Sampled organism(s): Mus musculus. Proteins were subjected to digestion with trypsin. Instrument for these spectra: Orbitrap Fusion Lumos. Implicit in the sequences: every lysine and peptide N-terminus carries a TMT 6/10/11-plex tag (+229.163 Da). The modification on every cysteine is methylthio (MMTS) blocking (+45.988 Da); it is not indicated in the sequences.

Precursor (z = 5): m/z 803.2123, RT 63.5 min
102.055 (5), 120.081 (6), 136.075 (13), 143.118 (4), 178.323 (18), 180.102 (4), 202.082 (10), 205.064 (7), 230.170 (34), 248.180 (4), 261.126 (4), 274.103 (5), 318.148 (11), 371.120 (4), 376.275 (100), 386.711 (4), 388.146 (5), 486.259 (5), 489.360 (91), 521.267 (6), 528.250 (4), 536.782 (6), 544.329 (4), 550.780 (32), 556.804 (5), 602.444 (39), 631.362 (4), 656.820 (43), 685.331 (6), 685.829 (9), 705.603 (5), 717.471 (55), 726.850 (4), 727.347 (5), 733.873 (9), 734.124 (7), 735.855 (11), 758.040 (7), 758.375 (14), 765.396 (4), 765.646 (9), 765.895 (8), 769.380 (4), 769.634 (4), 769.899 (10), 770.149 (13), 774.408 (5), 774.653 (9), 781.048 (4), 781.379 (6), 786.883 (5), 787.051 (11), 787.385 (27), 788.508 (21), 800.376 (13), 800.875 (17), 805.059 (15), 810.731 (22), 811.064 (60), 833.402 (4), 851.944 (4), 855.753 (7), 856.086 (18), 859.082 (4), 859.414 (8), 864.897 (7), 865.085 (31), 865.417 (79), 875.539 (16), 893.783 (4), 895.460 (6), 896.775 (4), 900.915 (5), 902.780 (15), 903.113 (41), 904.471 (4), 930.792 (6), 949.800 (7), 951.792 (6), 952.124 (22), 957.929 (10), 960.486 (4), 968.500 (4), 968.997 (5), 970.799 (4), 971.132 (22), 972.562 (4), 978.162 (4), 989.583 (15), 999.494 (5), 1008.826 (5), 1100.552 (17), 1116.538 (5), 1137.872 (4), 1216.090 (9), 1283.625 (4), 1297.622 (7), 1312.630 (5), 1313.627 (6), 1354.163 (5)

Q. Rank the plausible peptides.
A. {"QREEQAEPDGTEEADKSAYLM(ox)GLNSADLLK": 0.99}

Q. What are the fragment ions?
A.
  102.055 imm(E)
  136.075 imm(Y)
  202.082 internal-NS
  205.064 internal-M(ox)G
  230.170 whole tag
  261.126 internal-LM(ox)
  274.103 internal-DGT
  318.148 internal-LM(ox)G
  376.275 y1
  386.711 b4^2
  388.146 internal-NSAD
  486.259 b6^2
  489.360 y2
  544.329 internal-ADK
  550.780 b7^2
  602.444 y3
  631.362 internal-ADKS
  656.820 b9^2
  685.331 b10^2
  685.829 b10^2 M+1
  717.471 y4
  726.850 b11-H2O^2
  727.347 b11-NH3^2
  735.855 b11^2
  758.040 b16^3
  758.375 b16^3 M+1
  787.051 b17^3
  787.385 b17^3 M+1
  788.508 y5
  800.376 b12^2
  800.875 b12^2 M+1
  810.731 b18^3
  811.064 b18^3 M+1
  864.897 b13^2
  865.085 b19^3
  865.417 b19^3 M+1
  875.539 y6
  902.780 b20^3
  903.113 b20^3 M+1
  951.792 b21^3
  957.929 b15^2
  970.799 b22^3
  972.562 y7-NH3
  989.583 y7
  1100.552 b7
  1312.630 b9
  1313.627 b9 M+1